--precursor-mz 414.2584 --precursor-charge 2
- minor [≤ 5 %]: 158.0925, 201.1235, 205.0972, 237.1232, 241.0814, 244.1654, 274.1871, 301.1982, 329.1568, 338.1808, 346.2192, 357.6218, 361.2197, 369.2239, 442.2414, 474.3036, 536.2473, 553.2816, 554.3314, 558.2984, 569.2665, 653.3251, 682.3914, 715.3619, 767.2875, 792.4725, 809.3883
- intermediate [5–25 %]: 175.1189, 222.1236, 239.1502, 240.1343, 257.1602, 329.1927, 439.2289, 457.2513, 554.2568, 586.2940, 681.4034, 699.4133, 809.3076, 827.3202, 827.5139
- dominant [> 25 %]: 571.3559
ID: KQPISVR
P(correct): 0.99
Modifications: none | Theoretical neutral mass: 826.5025 Da | Error: -0.3 ppm | Share of listed intensity explained: 59% | Bond coverage: 6 of 6 | Source protein: Tudor and KH domain-containing protein (Tdrkh, Q80VL1) | Protein positions: 215-221 | Neutral mass: 826.502 Da | Order taken from the database: none
Annotated peaks:
  175.12 y(1)
  274.19 y(2)
  361.22 y(3)
  474.30 y(4)
  571.36 y(5)
  699.41 y(6)
  257.16 b(2)
  554.33 b(5)
  158.09 y(1)-NH3
  681.40 y(6)-H2O
  682.39 y(6)-NH3
  239.15 b(2)-H2O
  240.13 b(2)-NH3
  827.51 precursor
  201.12 IS internal

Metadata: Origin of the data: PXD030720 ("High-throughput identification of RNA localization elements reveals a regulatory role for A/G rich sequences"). The biological source of the sample is Mus musculus. Recorded for this sample: material: RNA pull-down eluate from differentiated neuronal cell lysate; extract: desthiobiotinylated RNA affinity purification. Protein digestion was performed with trypsin. Spectra were acquired on Q Exactive HF. Fragments with a clear isotope pattern were recalculated as singly charged ions.